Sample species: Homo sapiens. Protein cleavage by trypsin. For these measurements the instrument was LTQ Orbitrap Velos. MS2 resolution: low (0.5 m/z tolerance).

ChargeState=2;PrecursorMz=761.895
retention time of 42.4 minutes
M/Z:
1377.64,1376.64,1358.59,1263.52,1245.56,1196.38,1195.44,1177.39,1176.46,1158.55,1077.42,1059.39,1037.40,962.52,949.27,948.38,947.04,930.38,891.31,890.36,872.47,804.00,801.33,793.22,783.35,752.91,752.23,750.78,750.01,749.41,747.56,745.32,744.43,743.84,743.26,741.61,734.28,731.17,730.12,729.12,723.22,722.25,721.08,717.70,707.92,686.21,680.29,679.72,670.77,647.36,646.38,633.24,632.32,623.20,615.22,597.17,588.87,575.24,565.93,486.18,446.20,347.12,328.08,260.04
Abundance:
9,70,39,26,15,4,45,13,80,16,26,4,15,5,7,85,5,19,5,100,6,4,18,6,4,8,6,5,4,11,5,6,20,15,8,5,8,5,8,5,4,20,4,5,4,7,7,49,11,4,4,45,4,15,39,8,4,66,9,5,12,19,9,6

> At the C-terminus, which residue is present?
Glutamine, symbol Q.

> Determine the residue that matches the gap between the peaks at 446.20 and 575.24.
The residue matching the gap of 129.04 is glutamate (E), residue mass 129.04.

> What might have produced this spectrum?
{"TILGTM[+15.9949]PAFEVSLQ": "99%"}

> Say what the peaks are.
y2	260.04
b3	328.08
y3	347.12
y4	446.20
b5	486.18
y5	575.24
b6-H2O	615.22
b6	633.24
y6	722.25
y6 M+1	723.22
p-H2O^2	752.91
b8-H2O	783.35
y7	793.22
b8	801.33
y8-H2O	872.47
y8	890.36
y8 M+1	891.31
b9-H2O	930.38
b9	948.38
b9 M+1	949.27
y9	1037.40
b10-H2O	1059.39
b10	1077.42
b11-H2O	1158.55
b11	1176.46
b11 M+1	1177.39
y11	1195.44
y11 M+1	1196.38
b12-H2O	1245.56
b12	1263.52
b13-H2O	1358.59
b13	1376.64
b13 M+1	1377.64

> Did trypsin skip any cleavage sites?
No missed sites.

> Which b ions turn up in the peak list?
b3, b5, b6, b8, b9, b10, b11, b12 and b13.